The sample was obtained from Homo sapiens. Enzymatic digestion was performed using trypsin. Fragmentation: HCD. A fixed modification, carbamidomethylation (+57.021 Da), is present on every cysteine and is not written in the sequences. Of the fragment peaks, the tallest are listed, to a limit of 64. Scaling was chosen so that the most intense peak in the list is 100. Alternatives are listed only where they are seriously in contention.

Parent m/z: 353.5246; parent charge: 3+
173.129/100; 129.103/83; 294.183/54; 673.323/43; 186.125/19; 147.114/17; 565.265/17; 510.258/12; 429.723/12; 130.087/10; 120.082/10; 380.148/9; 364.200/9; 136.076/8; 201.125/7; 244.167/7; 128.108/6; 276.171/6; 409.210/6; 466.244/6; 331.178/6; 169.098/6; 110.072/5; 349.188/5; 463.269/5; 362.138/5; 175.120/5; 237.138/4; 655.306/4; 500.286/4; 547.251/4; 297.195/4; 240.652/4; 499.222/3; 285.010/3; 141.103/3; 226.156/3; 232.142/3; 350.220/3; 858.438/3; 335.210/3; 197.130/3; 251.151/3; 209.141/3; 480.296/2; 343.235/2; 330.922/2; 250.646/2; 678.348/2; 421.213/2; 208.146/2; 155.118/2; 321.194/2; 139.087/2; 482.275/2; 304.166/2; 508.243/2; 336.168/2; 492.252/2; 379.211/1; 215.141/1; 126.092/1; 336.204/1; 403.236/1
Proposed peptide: SLGKYTDFK
Assignment confidence: high
Modified residues: none
Calculated mass: 1057.5444 Da
Source protein: Protein O-glucosyltransferase 3 (POGLUT3, Q7Z4H8)
Protein positions: 207-215
Organism: Homo sapiens
Observed mass: 1057.552 Da
Stretches of unproven order: S1-L2, G3-K4
Peak identities:
immonium F	120.082
y1-H2O	129.103
y1-NH3	130.087
immonium Y	136.076
y1	147.114
a2	173.129
internal GK	186.125
b2	201.125
y2-H2O	276.171
y2	294.183
internal GKY	349.188
internal YTD-H2O	362.138
internal YTD	380.148
y3	409.210
y7-NH3^2	421.213
y7^2	429.723
y4-H2O	492.252
internal KYTD	508.243
y4	510.258
y5-H2O	655.306
y5	673.323
y7	858.438